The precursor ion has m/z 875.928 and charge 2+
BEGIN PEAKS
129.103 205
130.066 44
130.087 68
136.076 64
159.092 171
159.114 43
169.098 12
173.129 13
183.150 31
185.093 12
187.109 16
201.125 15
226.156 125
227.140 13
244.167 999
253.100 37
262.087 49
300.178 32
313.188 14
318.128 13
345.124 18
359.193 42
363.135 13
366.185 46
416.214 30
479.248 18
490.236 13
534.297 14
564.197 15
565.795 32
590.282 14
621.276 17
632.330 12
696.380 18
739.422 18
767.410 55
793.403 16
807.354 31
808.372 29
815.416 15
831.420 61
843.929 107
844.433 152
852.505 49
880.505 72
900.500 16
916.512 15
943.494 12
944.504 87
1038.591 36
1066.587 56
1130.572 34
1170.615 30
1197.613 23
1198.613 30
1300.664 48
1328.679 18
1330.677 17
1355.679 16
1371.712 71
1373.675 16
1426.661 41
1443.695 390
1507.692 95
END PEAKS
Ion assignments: 244.167 -> y2 +PK, 359.193 -> y3 +D, 490.236 -> y4 +M, 621.276 -> y5 +M, 807.354 -> y6 +W, 632.330 -> b5, 831.420 -> b7 +QA, 416.214 -> b7^2+, 944.504 -> b8 +I, 1130.572 -> b9 +W, 565.795 -> b9^2+, 1507.692 -> b12 +MMD, 129.103 -> y1-H2O, 130.087 -> y1-NH3, 226.156 -> y2-H2O, 227.140 -> y2-NH3, 696.380 -> b6-CH4SO, 880.505 -> b8-CH4SO, 1066.587 -> b9-CH4SO, 1443.695 -> b12-CH4SO, 916.512 -> a8, 843.929 -> prec-CH4SO^2+, 262.087 -> internal M(+15.99)N, 313.188 -> internal LQA, 318.128 -> internal WM, 345.124 -> internal M(+15.99)NT-H2O, 363.135 -> internal M(+15.99)NT, 564.197 -> internal WMMD, 159.092 -> W immonium, 844.433 -> prec-CH4SO^2+ M+1
Call: RM(+15.99)NTLQAIWMMDPK
Est. probability: 0.99
Molecular formula: C75H123N21O21S3
Theoretical neutral mass: 1749.8365 Da
Bond coverage: 7 of 13
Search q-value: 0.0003
Protein match: Heat shock protein 75 kDa, mitochondrial (TRAP1, Q12931)
Protein positions: 291-304

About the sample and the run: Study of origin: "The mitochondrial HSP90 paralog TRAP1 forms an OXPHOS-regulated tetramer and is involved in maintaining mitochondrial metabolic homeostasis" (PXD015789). Biological source: Homo sapiens. Sample conditions: strain: HEK293T; material: mitochondrial lysate pull-down; treatment: bait: TRAP1 E115A/R402A (low ATPase). Enzyme: trypsin. The instrument was Q Exactive, and the fragmentation method was HCD.